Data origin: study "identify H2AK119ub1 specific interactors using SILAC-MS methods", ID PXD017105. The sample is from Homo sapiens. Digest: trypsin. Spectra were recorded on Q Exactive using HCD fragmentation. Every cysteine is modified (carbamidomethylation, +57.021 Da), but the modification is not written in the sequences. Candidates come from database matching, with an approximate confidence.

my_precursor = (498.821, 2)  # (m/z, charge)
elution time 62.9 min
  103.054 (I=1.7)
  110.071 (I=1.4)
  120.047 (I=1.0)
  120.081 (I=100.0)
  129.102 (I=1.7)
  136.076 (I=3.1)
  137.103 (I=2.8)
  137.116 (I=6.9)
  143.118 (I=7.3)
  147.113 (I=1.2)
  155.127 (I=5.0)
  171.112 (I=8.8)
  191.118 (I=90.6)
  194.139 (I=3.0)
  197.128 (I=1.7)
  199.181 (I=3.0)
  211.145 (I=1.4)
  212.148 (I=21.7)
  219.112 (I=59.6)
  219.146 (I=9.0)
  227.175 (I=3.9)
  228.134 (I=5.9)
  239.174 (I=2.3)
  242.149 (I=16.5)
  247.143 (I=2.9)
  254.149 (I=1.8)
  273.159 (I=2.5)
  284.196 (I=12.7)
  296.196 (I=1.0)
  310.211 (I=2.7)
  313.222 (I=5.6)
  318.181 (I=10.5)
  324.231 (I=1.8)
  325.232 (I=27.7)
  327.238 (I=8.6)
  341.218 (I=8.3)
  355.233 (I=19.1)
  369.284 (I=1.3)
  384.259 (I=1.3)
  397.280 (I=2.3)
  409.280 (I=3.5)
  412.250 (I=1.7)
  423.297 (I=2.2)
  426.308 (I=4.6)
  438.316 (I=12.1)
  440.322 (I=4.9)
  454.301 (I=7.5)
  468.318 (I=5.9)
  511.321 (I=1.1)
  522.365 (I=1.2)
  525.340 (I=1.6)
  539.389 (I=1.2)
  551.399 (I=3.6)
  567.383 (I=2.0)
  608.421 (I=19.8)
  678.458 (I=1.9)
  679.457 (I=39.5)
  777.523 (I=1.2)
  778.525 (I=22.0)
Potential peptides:
1. AFVAGLLLGK[+8.0142]: secure
Mods: a heavy SILAC label on K10 | Elemental formula: C42[13C]6H81N9[15N]2O11 | Calculated monoisotopic mass: 995.6259 Da | Matched intensity: 84% | Cleavages seen: 8 of 9 | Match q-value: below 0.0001 | Taxon: Homo sapiens | Measured neutral mass: 995.627 Da | Order taken from the database: A1-F2
Annotation:
m/z 120.081: imm. F
m/z 137.116: y1-H2O
m/z 143.118: internal VA-CO
m/z 155.127: y1
m/z 171.112: internal VA
m/z 191.118: a2
m/z 194.139: y2-H2O
m/z 199.181: internal LL-CO
m/z 212.148: y2
m/z 219.112: b2
m/z 227.175: internal LL
m/z 228.134: internal VAG
m/z 242.149: internal AGL
m/z 247.143: internal FV
m/z 284.196: internal GLL
m/z 318.181: b3
m/z 325.232: y3
m/z 341.218: internal VAGL
m/z 355.233: internal AGLL
m/z 397.280: internal GLLL
m/z 438.316: y4
m/z 551.399: y5
m/z 608.421: y6
m/z 679.457: y7
m/z 778.525: y8